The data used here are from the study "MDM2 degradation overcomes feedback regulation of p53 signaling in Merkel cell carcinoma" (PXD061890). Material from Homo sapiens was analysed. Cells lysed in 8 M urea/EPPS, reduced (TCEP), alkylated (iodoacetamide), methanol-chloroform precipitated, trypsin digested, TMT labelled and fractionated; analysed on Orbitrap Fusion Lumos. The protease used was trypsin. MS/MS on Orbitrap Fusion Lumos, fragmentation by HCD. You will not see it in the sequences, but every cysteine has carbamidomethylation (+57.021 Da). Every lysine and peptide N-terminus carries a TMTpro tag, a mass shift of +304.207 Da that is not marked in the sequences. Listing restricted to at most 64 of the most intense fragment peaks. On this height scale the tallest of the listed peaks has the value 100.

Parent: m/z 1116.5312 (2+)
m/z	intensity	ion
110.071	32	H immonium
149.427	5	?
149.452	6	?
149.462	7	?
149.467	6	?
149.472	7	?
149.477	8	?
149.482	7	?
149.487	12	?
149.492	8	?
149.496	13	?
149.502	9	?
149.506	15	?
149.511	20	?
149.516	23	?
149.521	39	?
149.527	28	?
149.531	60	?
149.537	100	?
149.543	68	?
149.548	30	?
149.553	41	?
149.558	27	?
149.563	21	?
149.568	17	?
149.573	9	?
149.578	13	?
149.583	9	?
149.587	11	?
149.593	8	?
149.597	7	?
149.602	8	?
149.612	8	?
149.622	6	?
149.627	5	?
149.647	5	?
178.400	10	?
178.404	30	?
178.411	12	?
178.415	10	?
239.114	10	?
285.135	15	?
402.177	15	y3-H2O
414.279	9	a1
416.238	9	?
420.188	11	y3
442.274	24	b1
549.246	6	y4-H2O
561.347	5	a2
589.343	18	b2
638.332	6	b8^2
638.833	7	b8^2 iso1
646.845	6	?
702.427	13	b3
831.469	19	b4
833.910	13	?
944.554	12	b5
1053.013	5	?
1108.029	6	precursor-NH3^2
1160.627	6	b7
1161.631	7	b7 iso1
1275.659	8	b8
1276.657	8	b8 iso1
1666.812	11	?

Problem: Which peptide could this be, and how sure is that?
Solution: HFIEITDDQFDFHTY 99%

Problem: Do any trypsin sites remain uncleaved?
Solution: Zero missed sites.